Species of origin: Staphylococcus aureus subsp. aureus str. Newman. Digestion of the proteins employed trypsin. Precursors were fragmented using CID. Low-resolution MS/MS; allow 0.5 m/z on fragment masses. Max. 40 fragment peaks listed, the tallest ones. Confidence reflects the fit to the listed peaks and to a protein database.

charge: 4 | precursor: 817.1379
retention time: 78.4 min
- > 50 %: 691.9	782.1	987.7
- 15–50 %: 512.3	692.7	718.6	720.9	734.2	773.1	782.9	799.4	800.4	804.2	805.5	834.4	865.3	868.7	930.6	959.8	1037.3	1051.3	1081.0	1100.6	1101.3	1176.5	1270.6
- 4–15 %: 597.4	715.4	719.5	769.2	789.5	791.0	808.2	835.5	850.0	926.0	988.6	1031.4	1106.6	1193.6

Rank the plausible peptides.
DGEDFKRPSSVSGSIPSINVSGSQDNNTTNR
ID confidence: 0.99

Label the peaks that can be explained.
{"834.4": "y7", "1106.6": "y10", "1193.6": "y11", "597.4": "y11 2+", "804.2": "y15 2+", "1051.3": "y30 3+", "782.1": "b15 2+", "930.6": "b18 2+", "987.7": "b19 2+", "1037.3": "b20 2+", "691.9": "b20 3+", "1081.0": "b21 2+", "720.9": "b21 3+", "850.0": "b25 3+", "926.0": "b27 3+", "959.8": "b28 3+", "1176.5": "y11-NH3", "773.1": "b15-H2O 2+", "1031.4": "y9-H2O or b30 3+", "835.5": "y7 M+1"}

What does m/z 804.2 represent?
You are looking at y15 2+ at m/z 804.2, which corresponds to the last 15 residues (SINVSGSQDNNTTNR), charge 2+.